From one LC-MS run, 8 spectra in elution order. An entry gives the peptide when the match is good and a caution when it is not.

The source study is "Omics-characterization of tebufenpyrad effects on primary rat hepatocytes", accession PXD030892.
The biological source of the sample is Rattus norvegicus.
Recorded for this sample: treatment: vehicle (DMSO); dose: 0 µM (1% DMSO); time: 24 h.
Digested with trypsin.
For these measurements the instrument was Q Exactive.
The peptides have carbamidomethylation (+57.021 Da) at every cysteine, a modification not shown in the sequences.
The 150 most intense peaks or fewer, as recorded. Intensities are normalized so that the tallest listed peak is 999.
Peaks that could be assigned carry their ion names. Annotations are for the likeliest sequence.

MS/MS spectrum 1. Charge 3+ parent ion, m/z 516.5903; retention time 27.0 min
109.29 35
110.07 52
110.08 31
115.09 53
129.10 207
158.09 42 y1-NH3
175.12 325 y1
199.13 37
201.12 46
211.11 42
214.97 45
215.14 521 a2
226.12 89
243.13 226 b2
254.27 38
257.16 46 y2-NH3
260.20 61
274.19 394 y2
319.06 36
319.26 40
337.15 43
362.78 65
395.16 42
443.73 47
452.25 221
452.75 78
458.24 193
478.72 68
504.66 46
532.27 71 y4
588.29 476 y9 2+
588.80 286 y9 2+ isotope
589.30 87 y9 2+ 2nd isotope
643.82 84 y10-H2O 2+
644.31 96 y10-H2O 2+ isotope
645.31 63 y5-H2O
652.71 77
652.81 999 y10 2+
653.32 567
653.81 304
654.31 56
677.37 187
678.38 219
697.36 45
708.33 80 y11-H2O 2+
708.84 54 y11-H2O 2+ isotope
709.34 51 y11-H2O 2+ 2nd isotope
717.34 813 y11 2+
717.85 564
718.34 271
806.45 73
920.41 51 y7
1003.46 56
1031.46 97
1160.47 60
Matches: {"LEEVREQMEEVR isolated at M+1": "99%"}
Matched intensity: 53% | Cleavages seen: 7 of 11 | Precursor neutral mass: 1546.749 Da (M+1 peak) | Order taken from the database: V4-R5, E6-M8

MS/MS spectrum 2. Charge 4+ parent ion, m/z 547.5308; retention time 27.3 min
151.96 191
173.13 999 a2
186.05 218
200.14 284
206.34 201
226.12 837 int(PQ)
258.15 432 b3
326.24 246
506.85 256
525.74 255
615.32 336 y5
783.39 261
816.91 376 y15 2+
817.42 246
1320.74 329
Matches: {"SLGAPQPASHQSLEPAPAYHK isolated at M+1": "60%"}
Precursor neutral mass: 2186.094 Da (M+1 peak)

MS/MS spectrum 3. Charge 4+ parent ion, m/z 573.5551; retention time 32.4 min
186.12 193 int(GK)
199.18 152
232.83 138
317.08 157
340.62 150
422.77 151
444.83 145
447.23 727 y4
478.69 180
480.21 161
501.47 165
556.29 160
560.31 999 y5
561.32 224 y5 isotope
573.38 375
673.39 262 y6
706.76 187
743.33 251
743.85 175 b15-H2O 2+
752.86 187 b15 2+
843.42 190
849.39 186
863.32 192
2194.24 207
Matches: {"SHTHGSLEVGKQGDAIIINASR isolated at M+1": "60%"}
Precursor neutral mass: 2290.191 Da (M+1 peak)

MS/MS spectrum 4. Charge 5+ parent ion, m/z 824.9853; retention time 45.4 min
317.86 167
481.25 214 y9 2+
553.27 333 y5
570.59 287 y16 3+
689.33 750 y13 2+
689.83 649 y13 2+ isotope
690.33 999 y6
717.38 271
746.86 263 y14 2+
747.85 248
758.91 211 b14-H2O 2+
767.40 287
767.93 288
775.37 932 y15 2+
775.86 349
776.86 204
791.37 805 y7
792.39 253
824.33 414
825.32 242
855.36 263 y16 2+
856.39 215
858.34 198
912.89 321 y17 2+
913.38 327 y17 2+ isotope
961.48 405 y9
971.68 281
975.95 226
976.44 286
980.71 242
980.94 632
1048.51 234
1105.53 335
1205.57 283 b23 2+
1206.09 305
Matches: {"TVLGNDGHREVVKEVVTSDDGSDCGDGMDLGLTHSFSGR isolated at M+2": "60%"}
Precursor neutral mass: 4119.890 Da (M+2 peak)

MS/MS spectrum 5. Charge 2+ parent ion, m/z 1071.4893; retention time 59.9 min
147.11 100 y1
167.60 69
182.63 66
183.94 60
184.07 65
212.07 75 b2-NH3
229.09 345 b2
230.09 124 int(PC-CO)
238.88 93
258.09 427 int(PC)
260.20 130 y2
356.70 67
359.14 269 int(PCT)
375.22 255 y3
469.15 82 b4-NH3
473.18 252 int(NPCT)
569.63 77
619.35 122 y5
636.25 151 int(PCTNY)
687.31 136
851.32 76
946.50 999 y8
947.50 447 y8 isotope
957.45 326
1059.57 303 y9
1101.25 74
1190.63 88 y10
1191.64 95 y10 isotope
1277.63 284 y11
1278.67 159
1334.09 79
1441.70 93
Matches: {"NNPCTNYSMLPETMIDLK isolated at M+1": "90%", "NNPCTN[Deamidated]YSMLPETMIDLK": "10%"}
Either deamidation, or the instrument picked a heavier isotope.
Matched intensity: 76% | Cleavages seen: 9 of 17 | Precursor neutral mass: 2140.964 Da (M+1 peak) | Order taken from the database: P3-Y7, P11-T13, M14-I15

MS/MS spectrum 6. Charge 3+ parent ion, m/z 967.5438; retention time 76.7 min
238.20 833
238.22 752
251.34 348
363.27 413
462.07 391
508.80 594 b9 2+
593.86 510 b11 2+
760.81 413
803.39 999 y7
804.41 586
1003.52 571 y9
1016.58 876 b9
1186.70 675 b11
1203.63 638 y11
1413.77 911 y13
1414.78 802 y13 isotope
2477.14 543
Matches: {"RVLVQVSYAIGVAEPLSISIFTYGTSK isolated at M+2": "60%"}
Precursor neutral mass: 2899.610 Da (M+2 peak)

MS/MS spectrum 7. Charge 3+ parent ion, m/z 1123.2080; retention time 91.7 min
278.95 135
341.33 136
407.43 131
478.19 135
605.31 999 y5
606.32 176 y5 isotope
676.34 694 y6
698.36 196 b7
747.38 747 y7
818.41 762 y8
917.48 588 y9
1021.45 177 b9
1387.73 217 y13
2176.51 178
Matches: {"AAQEANICYVISSYASYSLEDIVAAAPEGFR isolated at M+2": "90%"}
Matched intensity: 86% | Cleavages seen: 8 of 30 | Precursor neutral mass: 3366.602 Da (M+2 peak) | Order taken from the database: A1-I7, C8-Y9, V10-S18, L19-I22, P27-R31

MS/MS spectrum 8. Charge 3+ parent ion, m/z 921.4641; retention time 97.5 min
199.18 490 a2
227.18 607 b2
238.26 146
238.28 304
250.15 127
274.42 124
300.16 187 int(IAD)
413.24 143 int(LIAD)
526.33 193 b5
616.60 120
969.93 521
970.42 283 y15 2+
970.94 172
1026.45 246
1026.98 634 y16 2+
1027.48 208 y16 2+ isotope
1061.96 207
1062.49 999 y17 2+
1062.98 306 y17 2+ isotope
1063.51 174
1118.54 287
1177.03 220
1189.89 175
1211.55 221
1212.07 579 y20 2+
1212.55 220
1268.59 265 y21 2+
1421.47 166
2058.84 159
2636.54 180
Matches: {"LLIADLAISACEFMFEETRN[Deamidated]YVR": "35%", "LLIADLAISACEFMFEETRNYVR isolated at M+1": "25%"}
Either deamidation, or the instrument picked a heavier isotope.
Precursor neutral mass: 2761.370 Da